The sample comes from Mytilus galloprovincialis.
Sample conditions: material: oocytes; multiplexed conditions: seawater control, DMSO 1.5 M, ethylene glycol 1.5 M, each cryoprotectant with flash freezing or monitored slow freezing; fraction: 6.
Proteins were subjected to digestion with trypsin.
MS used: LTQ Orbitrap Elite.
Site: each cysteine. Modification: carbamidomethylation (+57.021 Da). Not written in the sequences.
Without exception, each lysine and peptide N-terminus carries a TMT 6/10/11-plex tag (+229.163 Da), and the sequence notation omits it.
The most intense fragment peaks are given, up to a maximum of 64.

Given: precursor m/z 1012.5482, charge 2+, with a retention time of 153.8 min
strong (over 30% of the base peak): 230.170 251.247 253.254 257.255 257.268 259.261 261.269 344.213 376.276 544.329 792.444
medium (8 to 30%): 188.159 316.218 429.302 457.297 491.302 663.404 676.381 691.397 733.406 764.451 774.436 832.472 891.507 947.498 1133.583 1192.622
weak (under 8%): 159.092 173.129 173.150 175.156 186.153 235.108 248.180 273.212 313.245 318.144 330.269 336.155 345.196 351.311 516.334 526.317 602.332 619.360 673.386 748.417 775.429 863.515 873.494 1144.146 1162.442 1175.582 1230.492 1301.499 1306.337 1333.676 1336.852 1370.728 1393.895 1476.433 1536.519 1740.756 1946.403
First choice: NISFTVWDVGGQDK
Reliability: 99%
Modifications: only the fixed ones; Chemical formula: C86[13C]8H144N20[15N]2O27; Calculated mass: 2023.0780 Da; Precursor mass error: +1.9 ppm; Matched intensity: 50%; Backbone bonds with an ion: 13 of 13; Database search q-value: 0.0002
Annotated peaks: 230.170 cleaved tag, 344.213 b1, 376.276 y1, 544.329 b3, 792.444 b5, 457.297 b2, 733.406 y5, 1192.622 b8, 691.397 b4, 832.472 y6, 429.302 a2, 316.218 a1, 663.404 a4, 947.498 y7, 1133.583 y8, 891.507 b6, 764.451 a5, 774.436 b5-H2O, 676.381 y4, 491.302 y2, 526.317 b3-H2O, 619.360 y3, 318.144 internal-SFT-H2O, 873.494 b6-H2O, 673.386 b4-H2O, 863.515 a6, 159.092 W immonium, 516.334 a3, 1175.582 b8-NH3, 602.332 y3-NH3, 336.155 internal-SFT